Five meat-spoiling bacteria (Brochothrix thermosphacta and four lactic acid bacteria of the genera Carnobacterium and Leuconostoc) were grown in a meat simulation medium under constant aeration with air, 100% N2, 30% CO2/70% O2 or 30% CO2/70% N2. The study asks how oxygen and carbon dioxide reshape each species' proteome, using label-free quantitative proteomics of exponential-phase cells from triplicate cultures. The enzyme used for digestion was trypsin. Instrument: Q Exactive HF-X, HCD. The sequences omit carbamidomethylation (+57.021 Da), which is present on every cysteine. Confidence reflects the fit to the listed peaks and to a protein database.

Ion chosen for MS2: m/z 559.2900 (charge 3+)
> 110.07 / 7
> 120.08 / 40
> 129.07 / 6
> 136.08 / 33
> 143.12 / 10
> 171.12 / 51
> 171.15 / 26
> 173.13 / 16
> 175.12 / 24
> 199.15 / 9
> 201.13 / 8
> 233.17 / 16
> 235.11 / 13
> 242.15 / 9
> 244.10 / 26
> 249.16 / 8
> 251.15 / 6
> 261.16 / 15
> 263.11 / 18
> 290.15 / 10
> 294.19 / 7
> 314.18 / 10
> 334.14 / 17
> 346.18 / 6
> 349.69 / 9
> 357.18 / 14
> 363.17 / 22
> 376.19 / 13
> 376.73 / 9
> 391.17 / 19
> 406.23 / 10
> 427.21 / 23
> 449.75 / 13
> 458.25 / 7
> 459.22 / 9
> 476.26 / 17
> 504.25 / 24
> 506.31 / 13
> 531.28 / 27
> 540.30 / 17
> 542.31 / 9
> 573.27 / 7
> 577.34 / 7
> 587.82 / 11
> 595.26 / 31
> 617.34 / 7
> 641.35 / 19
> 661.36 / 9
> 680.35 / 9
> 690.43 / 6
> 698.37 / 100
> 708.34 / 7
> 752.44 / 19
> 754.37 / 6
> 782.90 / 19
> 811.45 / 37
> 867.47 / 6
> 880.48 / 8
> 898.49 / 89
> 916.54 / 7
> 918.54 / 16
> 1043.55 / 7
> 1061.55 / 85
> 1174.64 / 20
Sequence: HLNDN(deam)ITDPITFFK (prob. 0.50); or HLN(deam)DNITDPITFFK (prob. 0.25); or other (prob. 0.25)
The site of the modification is ambiguous.
Labelled peaks, assuming the first: 110.07: imm H, 120.08: imm F, 251.15: b2, 294.19: y2, 376.73: y6++, 542.31: y4, 595.26: b5, 708.34: b6, 752.44: y6, 867.47: y7